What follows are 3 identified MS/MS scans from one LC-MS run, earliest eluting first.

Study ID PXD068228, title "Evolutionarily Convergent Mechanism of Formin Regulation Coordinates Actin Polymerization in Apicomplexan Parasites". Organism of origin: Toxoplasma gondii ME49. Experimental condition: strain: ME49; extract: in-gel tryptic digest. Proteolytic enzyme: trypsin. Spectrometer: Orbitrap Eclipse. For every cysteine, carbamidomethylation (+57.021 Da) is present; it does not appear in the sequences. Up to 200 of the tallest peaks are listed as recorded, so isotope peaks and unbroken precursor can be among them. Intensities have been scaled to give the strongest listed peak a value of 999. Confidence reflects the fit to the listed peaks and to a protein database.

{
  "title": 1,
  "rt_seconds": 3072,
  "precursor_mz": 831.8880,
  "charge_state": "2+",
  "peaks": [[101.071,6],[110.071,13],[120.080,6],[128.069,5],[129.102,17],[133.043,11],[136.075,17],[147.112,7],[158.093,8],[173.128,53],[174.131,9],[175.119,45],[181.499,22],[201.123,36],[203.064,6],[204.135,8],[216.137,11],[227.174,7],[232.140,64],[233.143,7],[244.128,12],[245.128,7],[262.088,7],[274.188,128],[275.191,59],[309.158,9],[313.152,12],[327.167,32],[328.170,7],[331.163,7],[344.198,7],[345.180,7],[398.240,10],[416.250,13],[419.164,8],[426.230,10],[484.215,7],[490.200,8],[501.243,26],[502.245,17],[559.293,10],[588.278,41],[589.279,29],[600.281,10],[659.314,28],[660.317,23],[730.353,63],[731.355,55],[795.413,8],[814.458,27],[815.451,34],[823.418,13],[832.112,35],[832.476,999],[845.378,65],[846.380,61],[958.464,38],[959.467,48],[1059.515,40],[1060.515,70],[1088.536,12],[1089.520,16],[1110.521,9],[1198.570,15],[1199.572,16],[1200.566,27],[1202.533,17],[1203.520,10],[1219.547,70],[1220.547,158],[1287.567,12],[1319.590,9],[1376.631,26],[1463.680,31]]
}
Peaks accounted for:
y1 +R: 175.119
y2 +G: 232.140
y5 +GPD: 501.243
y6 +S: 588.278
y7 +A: 659.314
y8 +A: 730.353
y9 +D: 845.378
y10 +L: 958.464
y11 +T: 1059.515
b2 +SL: 201.123
b4 +SG: 345.180
b13: 1219.547
y1-NH3: 158.093
y5-NH3: 484.215
y12-NH3: 1202.533
b4-H2O: 327.167
b5-H2O: 426.230
a2: 173.128
int. SGV: 244.128
int. CT: 262.088
int. ASGP: 313.152
int. CTLD: 490.200
Imm-C(cam): 133.043
a2 M+1: 174.131
y2 M+1: 233.143
b4-H2O M+1: 328.170
y5 M+1: 502.245
y6 M+1: 589.279
y7 M+1: 660.317
y8 M+1: 731.355
y9 M+1: 846.380
Matches: {"SLSGVCTLDAASGPDGR": 0.99}
Molecular formula: C66H111N21O27S
Mass error: -3.9 ppm
Species: Toxoplasma gondii
Precursor neutral mass: 1661.761 Da

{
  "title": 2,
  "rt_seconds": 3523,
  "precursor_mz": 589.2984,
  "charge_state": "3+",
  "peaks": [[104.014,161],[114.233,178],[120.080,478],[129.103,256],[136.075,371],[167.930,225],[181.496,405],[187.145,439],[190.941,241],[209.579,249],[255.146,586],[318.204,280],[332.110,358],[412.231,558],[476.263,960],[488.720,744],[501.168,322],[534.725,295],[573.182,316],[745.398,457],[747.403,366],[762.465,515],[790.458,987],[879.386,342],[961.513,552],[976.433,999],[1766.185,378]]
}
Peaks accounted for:
y4: 476.263
y8: 879.386
y9 +P: 976.433
y9²⁺: 488.720
b4: 412.231
b5²⁺ +P: 255.146
b8 +PLA: 790.458
a8: 762.465
Imm-F: 120.080
Matches: {"RSPAPPLAPGACDPFGR": 0.90}
Molecular formula: C77H120N24O22S
Mass error: +0.2 ppm
Species: Toxoplasma gondii
Precursor neutral mass: 1764.873 Da

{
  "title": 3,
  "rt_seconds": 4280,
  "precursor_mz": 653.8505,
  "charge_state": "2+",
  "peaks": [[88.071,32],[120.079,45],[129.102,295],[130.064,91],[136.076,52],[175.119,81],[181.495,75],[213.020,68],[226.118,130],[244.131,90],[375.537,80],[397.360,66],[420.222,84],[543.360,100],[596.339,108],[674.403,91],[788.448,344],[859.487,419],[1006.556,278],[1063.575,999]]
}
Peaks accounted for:
y1 +R: 175.119
y5: 543.360
y6 +M: 674.403
y7 +N: 788.448
y8 +A: 859.487
y9 +F: 1006.556
y10 +G: 1063.575
y11²⁺ +K: 596.339
b2 +DK: 244.131
b2-H2O: 226.118
Imm-F: 120.079
Matches: {"DKGFANMAALIR": 0.99}
Molecular formula: C57H95N17O16S
Mass error: +0.1 ppm
Species: Toxoplasma gondii
Precursor neutral mass: 1305.686 Da